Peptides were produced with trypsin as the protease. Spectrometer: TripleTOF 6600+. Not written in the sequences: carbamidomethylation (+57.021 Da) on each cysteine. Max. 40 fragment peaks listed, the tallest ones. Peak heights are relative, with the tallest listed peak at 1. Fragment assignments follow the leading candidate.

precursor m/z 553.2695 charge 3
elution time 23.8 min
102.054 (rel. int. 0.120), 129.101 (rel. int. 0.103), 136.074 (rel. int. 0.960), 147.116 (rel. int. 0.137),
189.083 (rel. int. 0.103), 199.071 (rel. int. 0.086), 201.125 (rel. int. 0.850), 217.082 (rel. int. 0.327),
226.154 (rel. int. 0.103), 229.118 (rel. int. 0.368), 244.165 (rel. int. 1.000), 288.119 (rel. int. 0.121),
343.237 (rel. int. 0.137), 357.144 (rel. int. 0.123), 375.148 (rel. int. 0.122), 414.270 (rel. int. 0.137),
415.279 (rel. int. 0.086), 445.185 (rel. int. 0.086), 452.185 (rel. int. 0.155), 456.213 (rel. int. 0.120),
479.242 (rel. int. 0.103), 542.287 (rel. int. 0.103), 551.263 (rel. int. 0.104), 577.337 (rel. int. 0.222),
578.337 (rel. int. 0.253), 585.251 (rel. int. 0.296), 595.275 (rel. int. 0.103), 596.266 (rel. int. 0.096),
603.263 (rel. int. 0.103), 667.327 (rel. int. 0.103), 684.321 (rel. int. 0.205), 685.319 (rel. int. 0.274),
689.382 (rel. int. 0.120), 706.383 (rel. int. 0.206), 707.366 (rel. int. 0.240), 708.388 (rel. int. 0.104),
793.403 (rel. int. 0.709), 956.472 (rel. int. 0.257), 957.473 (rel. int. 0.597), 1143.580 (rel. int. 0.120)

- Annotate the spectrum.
  y_1 +K (147.12); y_2 +P (244.17); y_3 +V (343.24); y_4 +A (414.27); y_5 +Y (577.34); y_6 +E (706.38); y_7 +S (793.40); y_8 +Y (956.47); b_2 +DL (229.12); b_4 +SE (445.19); b_6 +AS (603.26); y_1-H2O (129.10); y_2-H2O (226.15); b_6-H2O (585.25); b_7-H2O (684.32); a_2 (201.13); int SE-H2O (199.07); int SE (217.08); int SEA (288.12); imm(E) (102.05); imm(Y) (136.07)

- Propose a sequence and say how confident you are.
  DLSEASVYSEYAVPK [very high]

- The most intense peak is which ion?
  The ion y_2 gives the peak at m/z 244.165; it corresponds to the last 2 residues (PK), charge 1+.

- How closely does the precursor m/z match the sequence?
  The error is -1.0 ppm relative to the theoretical m/z of 553.2700.

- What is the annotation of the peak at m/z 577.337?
  m/z 577.337 is due to y_5, that is, the last 5 residues (YAVPK), charge 1+.

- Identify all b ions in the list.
  b2, b4 and b6.